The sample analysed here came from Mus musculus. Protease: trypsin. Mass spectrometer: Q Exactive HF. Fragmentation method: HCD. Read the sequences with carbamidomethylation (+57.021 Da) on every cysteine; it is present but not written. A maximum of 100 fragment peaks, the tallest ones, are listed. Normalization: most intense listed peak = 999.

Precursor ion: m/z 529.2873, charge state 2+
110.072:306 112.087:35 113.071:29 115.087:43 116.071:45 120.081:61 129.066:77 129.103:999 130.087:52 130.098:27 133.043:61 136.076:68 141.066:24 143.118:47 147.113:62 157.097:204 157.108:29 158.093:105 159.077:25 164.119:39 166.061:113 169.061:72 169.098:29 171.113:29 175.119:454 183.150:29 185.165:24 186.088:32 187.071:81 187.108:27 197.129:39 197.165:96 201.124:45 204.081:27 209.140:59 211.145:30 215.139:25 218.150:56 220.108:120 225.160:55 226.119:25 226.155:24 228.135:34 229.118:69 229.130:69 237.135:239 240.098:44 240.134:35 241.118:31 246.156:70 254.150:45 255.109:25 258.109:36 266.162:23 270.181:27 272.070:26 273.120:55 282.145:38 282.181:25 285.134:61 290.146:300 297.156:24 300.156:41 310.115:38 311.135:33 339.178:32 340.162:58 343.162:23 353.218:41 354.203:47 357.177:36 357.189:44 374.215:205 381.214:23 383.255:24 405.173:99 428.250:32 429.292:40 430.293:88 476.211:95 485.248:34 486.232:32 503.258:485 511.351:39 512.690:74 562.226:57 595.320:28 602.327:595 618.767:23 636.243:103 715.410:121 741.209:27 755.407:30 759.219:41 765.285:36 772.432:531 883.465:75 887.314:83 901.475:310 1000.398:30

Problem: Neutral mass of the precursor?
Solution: Neutral mass: 1056.560 Da; formula: (m/z − 1.00728) × 2.

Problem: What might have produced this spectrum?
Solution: GVEGLVEQAR, almost certain, 99%

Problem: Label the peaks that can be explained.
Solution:
m/z 129.103: a2
m/z 602.327: y5
m/z 772.432: y7
m/z 503.258: y4
m/z 175.119: y1
m/z 901.475: y8
m/z 374.215: y3
m/z 157.097: b2
m/z 715.410: y6
m/z 158.093: y1-17
m/z 187.071: int. EG
m/z 169.061: int. EG-18
m/z 246.156: y2
m/z 229.130: y2-17
m/z 229.118: int. VE
m/z 143.118: int. GL-28
m/z 201.124: int. VE-28
m/z 240.098: int. EQ-18
m/z 357.189: y3-17
m/z 300.156: int. EGL
m/z 282.145: int. EGL-18
m/z 357.177: int. VEQ
m/z 258.109: int. EQ
m/z 112.087: Imm-R-17
m/z 485.248: y4-18
m/z 486.232: y4-17
m/z 755.407: y7-17
m/z 157.108: y1-18
m/z 171.113: int. GL
m/z 270.181: int. GLV
m/z 159.077: int. EG-28
m/z 343.162: b4